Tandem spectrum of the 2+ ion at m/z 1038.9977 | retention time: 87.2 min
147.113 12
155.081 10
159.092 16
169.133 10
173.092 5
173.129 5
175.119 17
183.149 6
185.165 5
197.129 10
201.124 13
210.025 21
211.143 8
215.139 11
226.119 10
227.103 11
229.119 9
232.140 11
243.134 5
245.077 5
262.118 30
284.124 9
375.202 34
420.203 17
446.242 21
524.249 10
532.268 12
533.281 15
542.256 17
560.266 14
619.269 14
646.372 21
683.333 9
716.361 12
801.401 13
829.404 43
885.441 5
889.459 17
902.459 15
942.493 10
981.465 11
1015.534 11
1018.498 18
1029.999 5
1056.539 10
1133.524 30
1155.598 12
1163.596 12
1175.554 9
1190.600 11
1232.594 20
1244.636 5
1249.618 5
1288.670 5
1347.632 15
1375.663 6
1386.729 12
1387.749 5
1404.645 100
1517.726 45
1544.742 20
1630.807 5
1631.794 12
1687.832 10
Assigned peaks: {"175.119": "y1", "232.140": "y2", "420.203": "y4", "533.281": "y5", "646.372": "y6", "889.459": "y9", "1018.498": "y10", "1133.524": "y11", "1232.594": "y12", "1347.632": "y13", "1404.645": "y14", "1517.726": "y15", "1630.807": "y16", "1687.832": "y17", "560.266": "b7", "542.256": "b7-H2O", "1029.999": "p-H2O^2+", "201.124": "DL-CO internal", "229.119": "DL internal", "245.077": "DE internal"}
Rank 1: SSAGSGLIGDVDEGADLLGMGR
Match probability: 99%
Also possible: n/a
Calculated monoisotopic mass: 2075.9793 Da; Precursor error: +0.7 ppm; Intensity explained: 43%; Source protein: C-Jun-amino-terminal kinase-interacting protein 4 (SPAG9, O60271); Protein's organism: Homo sapiens; Observed mass: 2075.981 Da; Stretches of unproven order: S1-S5, G14-D16, G19-M20

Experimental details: Sample source (organism): Homo sapiens. Fragmentation mode: HCD.